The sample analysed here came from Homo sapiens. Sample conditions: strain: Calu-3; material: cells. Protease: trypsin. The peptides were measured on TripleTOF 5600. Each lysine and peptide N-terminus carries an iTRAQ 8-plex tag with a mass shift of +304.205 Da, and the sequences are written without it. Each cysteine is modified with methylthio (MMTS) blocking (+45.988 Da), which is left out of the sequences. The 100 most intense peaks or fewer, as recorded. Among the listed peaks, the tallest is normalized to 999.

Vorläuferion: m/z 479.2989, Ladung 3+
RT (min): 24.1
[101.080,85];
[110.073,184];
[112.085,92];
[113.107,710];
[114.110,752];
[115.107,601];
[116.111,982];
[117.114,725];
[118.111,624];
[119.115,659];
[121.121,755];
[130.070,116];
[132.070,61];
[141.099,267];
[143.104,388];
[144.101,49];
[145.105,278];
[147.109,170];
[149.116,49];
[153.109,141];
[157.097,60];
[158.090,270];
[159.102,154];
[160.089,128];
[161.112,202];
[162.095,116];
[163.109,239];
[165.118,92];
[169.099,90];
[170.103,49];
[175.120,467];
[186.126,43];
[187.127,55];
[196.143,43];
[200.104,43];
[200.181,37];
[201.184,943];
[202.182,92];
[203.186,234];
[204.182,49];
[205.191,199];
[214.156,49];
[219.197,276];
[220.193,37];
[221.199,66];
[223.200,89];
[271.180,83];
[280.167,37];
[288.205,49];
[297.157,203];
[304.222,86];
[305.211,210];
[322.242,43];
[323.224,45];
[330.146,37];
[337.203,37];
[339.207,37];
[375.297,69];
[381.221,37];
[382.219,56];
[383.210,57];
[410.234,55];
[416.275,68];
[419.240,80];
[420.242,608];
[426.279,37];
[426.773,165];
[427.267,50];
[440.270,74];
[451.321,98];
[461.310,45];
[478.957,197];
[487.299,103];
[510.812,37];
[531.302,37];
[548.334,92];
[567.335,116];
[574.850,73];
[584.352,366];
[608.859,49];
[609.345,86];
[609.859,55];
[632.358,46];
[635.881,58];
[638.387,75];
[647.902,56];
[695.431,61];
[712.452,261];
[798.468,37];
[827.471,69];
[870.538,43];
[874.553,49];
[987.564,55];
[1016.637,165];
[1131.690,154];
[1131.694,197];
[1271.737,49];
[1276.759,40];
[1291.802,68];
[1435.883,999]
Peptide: DKPAQIR (prob. 99%)
Modified residues: only the fixed ones
Elemental formula: C49[13C]14H110N18[15N]2O17
Intensity explained: 54%
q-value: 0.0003
Source protein: T-complex protein 1 subunit delta (CCT4, P50991)
Position in protein: 28-34
Order not fixed by the main ion series: none
Interpreted peaks: 113.11 -> reporter, 114.11 -> reporter, 115.11 -> reporter, 116.11 -> reporter, 117.11 -> reporter, 118.11 -> reporter, 119.12 -> reporter, 121.12 -> reporter, 158.09 -> y1-NH3, 175.12 -> y1, 271.18 -> y2-NH3, 288.21 -> y2, 297.16 -> internal PAQ, 305.21 -> whole tag, 420.24 -> b1, 426.77 -> b2²⁺, 487.30 -> y4, 510.81 -> b4²⁺, 567.34 -> y5-NH3, 574.85 -> b5²⁺, 584.35 -> y5, 1016.64 -> y6, 1435.88 -> precursor